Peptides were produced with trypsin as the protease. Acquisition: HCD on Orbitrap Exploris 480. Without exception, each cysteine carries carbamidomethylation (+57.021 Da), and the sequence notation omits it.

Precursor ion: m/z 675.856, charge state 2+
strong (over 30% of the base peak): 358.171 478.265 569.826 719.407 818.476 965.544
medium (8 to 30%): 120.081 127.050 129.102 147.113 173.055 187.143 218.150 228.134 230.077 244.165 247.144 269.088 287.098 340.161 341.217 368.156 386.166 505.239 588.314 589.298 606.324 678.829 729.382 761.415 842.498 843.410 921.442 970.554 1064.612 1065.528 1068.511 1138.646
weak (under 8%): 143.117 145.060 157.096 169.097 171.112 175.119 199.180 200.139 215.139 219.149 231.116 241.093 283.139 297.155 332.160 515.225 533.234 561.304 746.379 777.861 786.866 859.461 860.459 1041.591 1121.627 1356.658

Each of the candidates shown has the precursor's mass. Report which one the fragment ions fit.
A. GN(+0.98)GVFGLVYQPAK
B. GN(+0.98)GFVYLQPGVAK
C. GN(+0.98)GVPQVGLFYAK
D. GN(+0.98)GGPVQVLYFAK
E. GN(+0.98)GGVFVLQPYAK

Selected: E, GN(+0.98)GGVFVLQPYAK. In terms of matched b and y ions, the counts are 8 for A, 5 for B, 5 for C, 7 for D and 14 for E.

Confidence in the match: 98%
Peak assignments:
120.081 imm. F
129.102 y1-H2O+
145.060 a2+
147.113 y1+
157.096 internal-GV
173.055 b2+
200.139 y2-H2O+
218.150 y2+
219.149 internal-VF-CO
230.077 b3+
247.144 internal-VF
269.088 b4-H2O+
287.098 b4+
332.160 internal-PYA
341.217 internal-VLQ
358.171 a5+
368.156 b5-H2O+
386.166 b5+
478.265 y4+
505.239 a6+
515.225 b6-H2O+
533.234 b6+
589.298 y5-NH3+
606.324 y5+
719.407 y6+
818.476 y7+
965.544 y8+
1064.612 y9+
1121.627 y10+